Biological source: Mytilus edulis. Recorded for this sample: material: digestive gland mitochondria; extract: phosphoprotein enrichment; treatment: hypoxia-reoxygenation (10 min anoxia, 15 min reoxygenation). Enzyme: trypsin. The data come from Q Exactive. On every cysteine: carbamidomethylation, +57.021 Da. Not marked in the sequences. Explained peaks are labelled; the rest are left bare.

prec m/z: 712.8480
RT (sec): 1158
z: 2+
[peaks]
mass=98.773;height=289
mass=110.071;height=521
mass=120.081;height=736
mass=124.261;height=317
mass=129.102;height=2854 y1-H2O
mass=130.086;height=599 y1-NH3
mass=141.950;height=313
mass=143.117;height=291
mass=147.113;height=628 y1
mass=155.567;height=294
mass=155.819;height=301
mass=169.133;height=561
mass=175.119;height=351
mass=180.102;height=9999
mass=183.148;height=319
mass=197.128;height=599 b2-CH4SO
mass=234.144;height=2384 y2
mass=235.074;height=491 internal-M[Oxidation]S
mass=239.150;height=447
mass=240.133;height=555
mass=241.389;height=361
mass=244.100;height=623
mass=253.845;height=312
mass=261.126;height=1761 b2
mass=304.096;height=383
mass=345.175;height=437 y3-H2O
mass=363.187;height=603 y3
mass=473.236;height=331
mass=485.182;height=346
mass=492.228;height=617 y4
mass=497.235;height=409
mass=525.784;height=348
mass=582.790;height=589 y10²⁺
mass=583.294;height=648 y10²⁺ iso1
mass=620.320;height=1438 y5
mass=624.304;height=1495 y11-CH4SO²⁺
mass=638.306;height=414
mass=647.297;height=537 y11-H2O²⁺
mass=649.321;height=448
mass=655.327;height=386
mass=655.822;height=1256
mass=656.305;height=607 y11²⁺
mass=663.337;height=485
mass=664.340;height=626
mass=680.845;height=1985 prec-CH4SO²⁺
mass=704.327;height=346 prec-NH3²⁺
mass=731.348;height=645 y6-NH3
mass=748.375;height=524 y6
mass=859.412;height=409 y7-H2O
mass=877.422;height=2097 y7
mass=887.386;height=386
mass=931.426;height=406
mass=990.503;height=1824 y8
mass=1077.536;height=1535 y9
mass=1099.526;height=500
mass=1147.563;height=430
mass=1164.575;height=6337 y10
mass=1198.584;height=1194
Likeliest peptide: IM[Oxidation]SSLEQKEESK [secure, 99%]
PTMs: oxidation on M2; Chemical formula: C58H101N15O24S; Theoretical neutral mass: 1423.6865 Da; Precursor mass error: -3.5 ppm; Matched intensity: 56%; Bonds covered: 11 of 11; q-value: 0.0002; Order not fixed by the main ion series: none